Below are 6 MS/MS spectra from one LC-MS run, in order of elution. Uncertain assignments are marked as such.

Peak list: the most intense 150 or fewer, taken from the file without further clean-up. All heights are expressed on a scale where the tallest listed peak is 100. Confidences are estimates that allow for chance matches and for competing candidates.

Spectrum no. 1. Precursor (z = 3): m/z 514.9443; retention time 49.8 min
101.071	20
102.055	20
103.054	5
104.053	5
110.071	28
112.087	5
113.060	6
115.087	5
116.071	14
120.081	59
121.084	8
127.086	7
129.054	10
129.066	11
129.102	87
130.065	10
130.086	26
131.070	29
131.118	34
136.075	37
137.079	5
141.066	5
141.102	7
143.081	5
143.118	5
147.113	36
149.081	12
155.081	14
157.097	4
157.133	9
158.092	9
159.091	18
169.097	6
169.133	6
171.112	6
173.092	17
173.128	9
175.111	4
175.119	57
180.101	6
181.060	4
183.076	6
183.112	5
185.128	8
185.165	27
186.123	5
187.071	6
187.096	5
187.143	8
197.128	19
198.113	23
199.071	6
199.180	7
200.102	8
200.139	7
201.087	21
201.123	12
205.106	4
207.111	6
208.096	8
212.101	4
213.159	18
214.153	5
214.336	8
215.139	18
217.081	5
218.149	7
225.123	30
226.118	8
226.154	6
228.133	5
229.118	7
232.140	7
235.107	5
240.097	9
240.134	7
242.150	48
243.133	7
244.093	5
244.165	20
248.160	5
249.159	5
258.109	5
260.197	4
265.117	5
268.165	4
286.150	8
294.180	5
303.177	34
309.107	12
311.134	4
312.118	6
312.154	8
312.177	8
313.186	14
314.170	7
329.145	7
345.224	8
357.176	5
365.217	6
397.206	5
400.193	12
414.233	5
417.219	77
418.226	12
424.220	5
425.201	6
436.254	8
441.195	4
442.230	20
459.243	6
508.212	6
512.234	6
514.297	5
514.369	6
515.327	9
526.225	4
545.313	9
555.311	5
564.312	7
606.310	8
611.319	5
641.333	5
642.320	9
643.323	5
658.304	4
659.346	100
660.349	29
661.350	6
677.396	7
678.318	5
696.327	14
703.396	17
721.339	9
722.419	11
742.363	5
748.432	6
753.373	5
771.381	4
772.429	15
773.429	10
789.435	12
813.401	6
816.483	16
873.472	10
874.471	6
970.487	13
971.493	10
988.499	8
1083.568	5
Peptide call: LQAEIDTLK(+114.04)NQR
Match confidence: fairly high, 90%
Theoretical neutral mass: 1541.8162 Da | Precursor error: -3.3 ppm | Matched intensity: 23% | Protein: Keratin, type II cytoskeletal 7 (Krt7, Q9DCV7) | Precursor neutral mass: 1541.811 Da | Residues the ladder does not order: L1-Q2, D6-T7, L8-K9
Annotation: 175.119 y_1, 303.177 y_2, 417.219 y_3, 242.150 b_2, 313.186 b_3, 442.230 b_4, 555.311 b_5, 771.381 b_7, 158.092 y_1-NH3, 286.150 y_2-NH3, 400.193 y_3-NH3, 225.123 b_2-NH3, 424.220 b_4-H2O, 425.201 b_4-NH3, 753.373 b_7-H2O, 214.153 a_2, 414.233 a_4, 311.134 internal QAE-H2O, 314.170 internal AEI, 329.145 internal QAE, 101.071 imm(Q), 102.055 imm(E), 112.087 imm(R-NH3), 418.226 y_3 13C

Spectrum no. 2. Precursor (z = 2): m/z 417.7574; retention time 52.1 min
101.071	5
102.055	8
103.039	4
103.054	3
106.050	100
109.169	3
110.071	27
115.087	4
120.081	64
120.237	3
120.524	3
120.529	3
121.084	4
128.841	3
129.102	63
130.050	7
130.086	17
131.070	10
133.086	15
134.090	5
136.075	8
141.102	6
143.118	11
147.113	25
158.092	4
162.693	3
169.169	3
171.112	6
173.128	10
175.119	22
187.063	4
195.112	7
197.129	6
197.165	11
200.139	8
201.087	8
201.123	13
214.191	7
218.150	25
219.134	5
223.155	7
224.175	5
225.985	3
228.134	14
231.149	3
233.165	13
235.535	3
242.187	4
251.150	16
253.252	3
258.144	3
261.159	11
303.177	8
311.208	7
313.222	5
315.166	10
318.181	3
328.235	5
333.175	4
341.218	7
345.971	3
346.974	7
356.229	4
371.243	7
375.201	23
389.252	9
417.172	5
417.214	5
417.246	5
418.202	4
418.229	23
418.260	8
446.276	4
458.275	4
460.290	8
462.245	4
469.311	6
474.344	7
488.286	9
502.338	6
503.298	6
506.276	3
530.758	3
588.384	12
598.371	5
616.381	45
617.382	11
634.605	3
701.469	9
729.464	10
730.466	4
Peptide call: KLFIGGLS
Match confidence: fairly high, 95%
Theoretical neutral mass: 833.5011 Da | Precursor error: -1.0 ppm | Matched intensity: 42% | Precursor neutral mass: 833.500 Da | Residues the ladder does not order: K1-L2
Annotation: 106.050 y_1, 219.134 y_2, 333.175 y_4, 242.187 b_2, 389.252 b_3, 502.338 b_4, 616.381 b_6, 729.464 b_7, 201.123 y_2-H2O, 258.144 y_3-H2O, 315.166 y_4-H2O, 224.175 b_2-H2O, 371.243 b_3-H2O, 598.371 b_6-H2O, 356.229 b_7-H2O²⁺, 214.191 a_2, 474.344 a_4, 588.384 a_6, 701.469 a_7, 228.134 internal IGG, 318.181 internal FIG, 341.218 internal IGGL, 375.201 internal FIGG, 120.081 imm(F), 617.382 b_6 13C, 730.466 b_7 13C

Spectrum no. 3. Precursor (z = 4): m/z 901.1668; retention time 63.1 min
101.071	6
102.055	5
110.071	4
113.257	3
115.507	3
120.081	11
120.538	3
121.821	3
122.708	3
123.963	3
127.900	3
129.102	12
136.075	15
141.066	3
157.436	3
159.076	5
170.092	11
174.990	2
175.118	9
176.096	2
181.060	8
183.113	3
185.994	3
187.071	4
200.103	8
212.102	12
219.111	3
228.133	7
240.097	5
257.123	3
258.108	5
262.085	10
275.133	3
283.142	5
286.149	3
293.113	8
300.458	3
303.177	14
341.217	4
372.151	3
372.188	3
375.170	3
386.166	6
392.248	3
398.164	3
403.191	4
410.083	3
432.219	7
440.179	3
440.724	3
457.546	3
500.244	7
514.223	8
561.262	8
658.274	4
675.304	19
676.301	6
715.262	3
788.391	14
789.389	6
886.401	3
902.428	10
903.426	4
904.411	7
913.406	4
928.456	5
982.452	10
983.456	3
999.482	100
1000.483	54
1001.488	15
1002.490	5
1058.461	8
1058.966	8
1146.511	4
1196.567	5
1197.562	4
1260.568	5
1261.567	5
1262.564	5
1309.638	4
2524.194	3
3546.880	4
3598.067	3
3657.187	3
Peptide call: ADAQQN(+0.98)KFN(+0.98)KDQQSAFYEILNM(+15.99)PNLNEEQR
Match confidence: medium, 75%
Precursor neutral mass: 3600.638 Da
Annotation: 175.118 y_1, 303.177 y_2, 432.219 y_3, 561.262 y_4, 675.304 y_5, 788.391 y_6, 999.482 y_8, 500.244 y_8²⁺, 1146.511 y_9, 1260.568 y_10, 187.071 b_2, 258.108 b_3, 386.166 b_4, 514.223 b_5, 904.411 b_8, 1262.564 b_11, 1058.461 b_18²⁺, 286.149 y_2-NH3, 658.274 y_5-NH3, 982.452 y_8-NH3, 1196.567 y_10-CH4SO, 1309.638 y_11-CH4SO, 240.097 b_3-H2O, 886.401 b_8-H2O, 159.076 a_2, 200.103 internal AQ, 212.102 internal PN, 219.111 internal AF, 228.133 internal LN, 257.123 internal QQ, 262.085 internal NM(+15.99), 293.113 internal YE, 341.217 internal ILN, 372.151 internal QQN(+0.98), 372.188 internal QN(+0.98)K, 375.170 internal LNM(+15.99), 440.179 internal FYE, 101.071 imm(Q), 102.055 imm(E), 120.081 imm(F), 136.075 imm(Y), 676.301 y_5 13C, 789.389 y_6 13C, 983.456 y_8-NH3 13C, 1000.483 y_8 13C, 1001.488 y_8 13C2, 1002.490 y_8 13C3, 1058.966 b_18²⁺ 13C, 1197.562 y_10-CH4SO 13C, 1261.567 y_10 13C

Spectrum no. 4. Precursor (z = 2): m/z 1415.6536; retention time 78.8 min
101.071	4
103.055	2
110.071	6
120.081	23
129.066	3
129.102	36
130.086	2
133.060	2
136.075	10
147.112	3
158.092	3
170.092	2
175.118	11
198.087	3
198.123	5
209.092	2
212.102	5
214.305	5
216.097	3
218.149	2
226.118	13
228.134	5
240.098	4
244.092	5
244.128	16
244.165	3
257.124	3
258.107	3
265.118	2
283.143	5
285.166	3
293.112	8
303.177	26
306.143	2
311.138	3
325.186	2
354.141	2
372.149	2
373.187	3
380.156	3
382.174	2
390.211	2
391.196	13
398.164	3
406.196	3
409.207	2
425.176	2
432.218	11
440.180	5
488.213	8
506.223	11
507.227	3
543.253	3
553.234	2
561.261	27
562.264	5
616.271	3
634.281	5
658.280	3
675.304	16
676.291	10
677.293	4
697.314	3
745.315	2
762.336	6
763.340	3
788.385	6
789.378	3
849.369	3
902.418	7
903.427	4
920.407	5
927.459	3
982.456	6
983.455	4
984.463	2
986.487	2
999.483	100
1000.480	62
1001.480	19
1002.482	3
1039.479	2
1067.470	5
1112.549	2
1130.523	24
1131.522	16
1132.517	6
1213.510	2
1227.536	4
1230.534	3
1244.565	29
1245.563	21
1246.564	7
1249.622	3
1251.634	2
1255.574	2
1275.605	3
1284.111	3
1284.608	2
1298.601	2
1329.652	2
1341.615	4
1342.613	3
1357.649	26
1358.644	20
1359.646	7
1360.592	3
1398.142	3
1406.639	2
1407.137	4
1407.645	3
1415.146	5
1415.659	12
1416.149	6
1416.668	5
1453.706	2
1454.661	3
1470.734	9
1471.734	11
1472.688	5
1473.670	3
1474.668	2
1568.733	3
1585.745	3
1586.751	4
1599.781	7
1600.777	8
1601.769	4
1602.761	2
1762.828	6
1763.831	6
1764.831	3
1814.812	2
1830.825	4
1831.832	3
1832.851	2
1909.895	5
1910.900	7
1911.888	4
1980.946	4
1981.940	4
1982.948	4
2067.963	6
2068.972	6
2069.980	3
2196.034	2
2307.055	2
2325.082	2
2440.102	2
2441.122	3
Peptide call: FN(+0.98)KDQQSAFYEILNMPNLNEEQR at M+1
Match confidence: fairly high, 90%
Theoretical neutral mass: 2828.3076 Da | Matched intensity: 80% | Protein: Immunoglobulin G-binding protein A (spa, P38507) | Precursor neutral mass: 2829.293 Da (M+1 peak) | Residues the ladder does not order: P16-N17
Annotation: 175.118 y_1, 303.177 y_2, 432.218 y_3, 561.261 y_4, 675.304 y_5, 788.385 y_6, 999.483 y_8, 1130.523 y_9, 1244.565 y_10, 1357.649 y_11, 1470.734 y_12, 1599.781 y_13, 1762.828 y_14, 1909.895 y_15, 1980.946 y_16, 2067.963 y_17, 2196.034 y_18, 1284.111 y_21²⁺, 1341.615 y_22²⁺, 391.196 b_3, 506.223 b_4, 634.281 b_5, 762.336 b_6, 849.369 b_7, 920.407 b_8, 1067.470 b_9, 1230.534 b_10, 1585.745 b_13, 1830.825 b_15, 158.092 y_1-NH3, 285.166 y_2-H2O, 543.253 y_4-H2O, 658.280 y_5-NH3, 982.456 y_8-NH3, 1227.536 y_10-NH3, 1453.706 y_12-NH3, 2307.055 y_19-NH3, 1275.605 y_21-NH3²⁺, 373.187 b_3-H2O, 488.213 b_4-H2O, 616.271 b_5-H2O, 745.315 b_6-NH3, 1213.510 b_10-NH3, 1454.661 b_12-H2O, 1568.733 b_13-NH3, 1039.479 a_9, 1406.639 prec-NH3²⁺, 198.087 internal QS-H2O, 212.102 internal PN, 216.097 internal QS, 228.134 internal LN, 240.098 internal EQ-H2O, 244.092 internal DQ, 244.128 internal N(+0.98)K, 257.124 internal QQ, 258.107 internal EQ, 265.118 internal YE-CO, 283.143 internal FY-CO, 293.112 internal YE, 306.143 internal SAF, 311.138 internal FY, 325.186 internal PNL, 372.149 internal DQQ, 382.174 internal AFY, 406.196 internal YEI, 440.180 internal FYE, 697.314 internal PNLNEE, 101.071 imm(Q), 120.081 imm(F), 136.075 imm(Y), 507.227 b_4 13C, 562.264 y_4 13C, 763.340 b_6 13C, 983.455 y_8-NH3 13C, 984.463 y_8-NH3 13C2, 1000.480 y_8 13C, 1001.480 y_8 13C2, 1002.482 y_8 13C3, 1131.522 y_9 13C, 1132.517 y_9 13C2, 1245.563 y_10 13C, 1246.564 y_10 13C2, 1284.608 y_21²⁺ 13C, 1358.644 y_11 13C, 1359.646 y_11 13C2, 1407.137 prec-NH3²⁺ 13C, 1407.645 prec-NH3²⁺ 13C2, 1471.734 y_12 13C, 1586.751 b_13 13C, 1600.777 y_13 13C, 1601.769 y_13 13C2, 1602.761 y_13 13C3, 1763.831 y_14 13C, 1764.831 y_14 13C2, 1831.832 b_15 13C, 1910.900 y_15 13C, 1911.888 y_15 13C2, 1981.940 y_16 13C, 1982.948 y_16 13C2, 2068.972 y_17 13C, 2069.980 y_17 13C2

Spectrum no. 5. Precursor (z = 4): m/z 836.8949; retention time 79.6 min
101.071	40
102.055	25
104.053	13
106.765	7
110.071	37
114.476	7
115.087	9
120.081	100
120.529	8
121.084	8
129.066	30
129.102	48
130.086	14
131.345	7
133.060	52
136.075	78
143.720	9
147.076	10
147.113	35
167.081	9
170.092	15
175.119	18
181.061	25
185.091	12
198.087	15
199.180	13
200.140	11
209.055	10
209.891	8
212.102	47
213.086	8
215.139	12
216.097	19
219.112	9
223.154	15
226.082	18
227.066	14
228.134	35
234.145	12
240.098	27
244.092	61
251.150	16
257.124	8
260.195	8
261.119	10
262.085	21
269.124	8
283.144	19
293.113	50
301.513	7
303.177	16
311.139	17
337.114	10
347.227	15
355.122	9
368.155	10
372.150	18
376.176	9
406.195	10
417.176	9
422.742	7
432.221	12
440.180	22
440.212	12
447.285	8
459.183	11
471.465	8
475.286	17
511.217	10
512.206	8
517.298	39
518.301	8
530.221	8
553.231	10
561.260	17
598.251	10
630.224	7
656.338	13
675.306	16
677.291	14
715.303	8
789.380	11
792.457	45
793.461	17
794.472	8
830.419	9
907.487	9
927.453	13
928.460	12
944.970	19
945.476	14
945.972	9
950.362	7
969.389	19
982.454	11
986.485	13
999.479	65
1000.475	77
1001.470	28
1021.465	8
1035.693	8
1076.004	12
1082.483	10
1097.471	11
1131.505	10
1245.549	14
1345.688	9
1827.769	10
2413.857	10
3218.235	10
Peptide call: DQQSAFYEILNM(+15.99)PN(+0.98)LNEEQRN(+0.98)GFIQSLK
Match confidence: low, 40%
Runners-up: DQQSAFYEILNM(+15.99)PNLN(+0.98)EEQRN(+0.98)GFIQSLK [very low, 35%]; DQQSAFYEILNM(+15.99)PNLNEEQ(+0.98)RN(+0.98)GFIQSLK [very low, 15%]
Protein: Immunoglobulin G-binding protein A (spa, P38507) | Precursor neutral mass: 3343.550 Da
Annotation, taking the likeliest candidate: 147.113 y_1, 260.195 y_2, 347.227 y_3, 475.286 y_4, 792.457 y_7, 907.487 y_8, 944.970 y_16²⁺, 244.092 b_2, 372.150 b_3, 459.183 b_4, 530.221 b_5, 677.291 b_6, 969.389 b_8, 1082.483 b_9, 129.102 y_1-H2O, 130.086 y_1-NH3, 830.419 y_14-NH3²⁺, 226.082 b_2-H2O, 227.066 b_2-NH3, 355.122 b_3-NH3, 512.206 b_5-H2O, 216.097 a_2, 406.195 internal YEI, 440.180 internal FYE, 440.212 internal PN(+0.98)LN, 511.217 internal AFYE, 101.071 imm(Q), 102.055 imm(E), 104.053 imm(M), 120.081 imm(F), 136.075 imm(Y), 121.084 imm(F) 13C, 793.461 y_7 13C, 794.472 y_7 13C2, 945.476 y_16²⁺ 13C, 945.972 y_16²⁺ 13C2

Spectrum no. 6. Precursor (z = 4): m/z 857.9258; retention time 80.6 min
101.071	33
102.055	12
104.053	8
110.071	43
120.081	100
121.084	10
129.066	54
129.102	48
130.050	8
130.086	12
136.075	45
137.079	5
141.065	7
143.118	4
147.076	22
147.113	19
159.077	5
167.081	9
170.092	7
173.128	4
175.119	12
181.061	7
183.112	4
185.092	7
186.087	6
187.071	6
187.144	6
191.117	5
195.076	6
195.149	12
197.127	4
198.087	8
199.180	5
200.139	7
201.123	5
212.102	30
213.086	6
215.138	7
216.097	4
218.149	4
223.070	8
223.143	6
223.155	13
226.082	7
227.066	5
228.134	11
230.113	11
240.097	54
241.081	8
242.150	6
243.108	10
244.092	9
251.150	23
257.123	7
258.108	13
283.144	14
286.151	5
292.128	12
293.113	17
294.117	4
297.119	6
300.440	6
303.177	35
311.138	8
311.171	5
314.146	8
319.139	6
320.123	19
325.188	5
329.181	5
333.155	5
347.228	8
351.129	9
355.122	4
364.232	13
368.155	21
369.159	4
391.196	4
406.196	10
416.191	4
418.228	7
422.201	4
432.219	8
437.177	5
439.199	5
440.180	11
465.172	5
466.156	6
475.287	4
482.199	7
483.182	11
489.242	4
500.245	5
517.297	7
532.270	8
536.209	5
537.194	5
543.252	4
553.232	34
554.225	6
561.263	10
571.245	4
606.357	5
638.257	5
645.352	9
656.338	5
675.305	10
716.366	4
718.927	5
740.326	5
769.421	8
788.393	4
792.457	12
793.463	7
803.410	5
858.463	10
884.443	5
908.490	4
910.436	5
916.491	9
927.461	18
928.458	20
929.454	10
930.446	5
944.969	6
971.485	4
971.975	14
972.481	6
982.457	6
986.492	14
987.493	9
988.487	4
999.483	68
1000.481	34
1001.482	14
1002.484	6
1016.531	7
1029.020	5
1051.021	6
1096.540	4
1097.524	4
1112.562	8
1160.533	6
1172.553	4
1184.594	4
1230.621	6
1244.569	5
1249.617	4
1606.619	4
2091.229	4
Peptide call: NFAFLEFRSVDETTQAM(+15.99)AFDGIIFQGQSLK at M+2
Match confidence: low, 50%
Precursor neutral mass: 3427.674 Da (M+2 peak)
Annotation: 147.113 y_1, 347.228 y_3, 475.287 y_4, 986.492 y_18²⁺, 1051.021 y_19²⁺, 333.155 b_3, 1112.562 b_9, 129.102 y_1-H2O, 130.086 y_1-NH3, 927.461 y_17-NH3²⁺, 101.071 imm(Q), 102.055 imm(E), 104.053 imm(M), 120.081 imm(F), 121.084 imm(F) 13C

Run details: The sample is from Mus musculus. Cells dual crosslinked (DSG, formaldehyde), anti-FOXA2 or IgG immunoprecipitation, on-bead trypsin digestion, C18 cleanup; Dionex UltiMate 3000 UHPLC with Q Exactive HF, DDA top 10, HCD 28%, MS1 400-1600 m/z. Recorded for this sample: strain: Fh1fl/fl cell line; material: cells; genotype: wild type (Fh1 floxed); time: 48 hours culture; extract: RIME immunoprecipitation, on-bead tryptic digest. Cleaved with trypsin. Acquisition: HCD on Q Exactive HF.